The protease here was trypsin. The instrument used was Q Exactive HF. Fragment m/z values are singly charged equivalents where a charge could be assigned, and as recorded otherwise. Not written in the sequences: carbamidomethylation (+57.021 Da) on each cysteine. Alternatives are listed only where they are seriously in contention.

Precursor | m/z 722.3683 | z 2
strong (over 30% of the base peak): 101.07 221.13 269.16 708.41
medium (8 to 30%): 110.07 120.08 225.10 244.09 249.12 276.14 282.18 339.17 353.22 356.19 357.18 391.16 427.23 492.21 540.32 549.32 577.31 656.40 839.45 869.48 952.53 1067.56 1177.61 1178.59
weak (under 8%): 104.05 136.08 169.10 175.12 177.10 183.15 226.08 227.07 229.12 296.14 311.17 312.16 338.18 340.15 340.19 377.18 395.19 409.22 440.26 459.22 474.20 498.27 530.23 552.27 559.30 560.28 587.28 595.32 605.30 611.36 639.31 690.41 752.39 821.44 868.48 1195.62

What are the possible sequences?
  TFQDLMPAIASHL - firm, 99%

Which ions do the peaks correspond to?
* 269.16 = y2
* 356.19 = y3
* 427.23 = y4
* 540.32 = y5
* 611.36 = y6
* 708.41 = y7
* 839.45 = y8
* 952.53 = y9
* 1067.56 = y10
* 1195.62 = y11
* 249.12 = b2
* 377.18 = b3
* 492.21 = b4
* 605.30 = b5
* 338.18 = y3-H2O
* 409.22 = y4-H2O
* 821.44 = y8-H2O
* 1177.61 = y11-H2O
* 1178.59 = y11-NH3
* 474.20 = b4-H2O
* 587.28 = b5-H2O
* 221.13 = a2
* 169.10 = internal PA
* 225.10 = internal SH
* 229.12 = internal DL
* 244.09 = internal QD
* 276.14 = internal FQ
* 282.18 = internal PAI
* 296.14 = internal ASH
* 353.22 = internal PAIA
* 357.18 = internal QDL
* 391.16 = internal FQD
* 577.31 = internal PAIASH
* 101.07 = Q immonium
* 104.05 = M immonium
* 110.07 = H immonium
* 120.08 = F immonium

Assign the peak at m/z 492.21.
That's b4 at m/z 492.21, in other words the first 4 residues (TFQD), charge 1+.

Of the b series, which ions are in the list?
b2, b3, b4 and b5.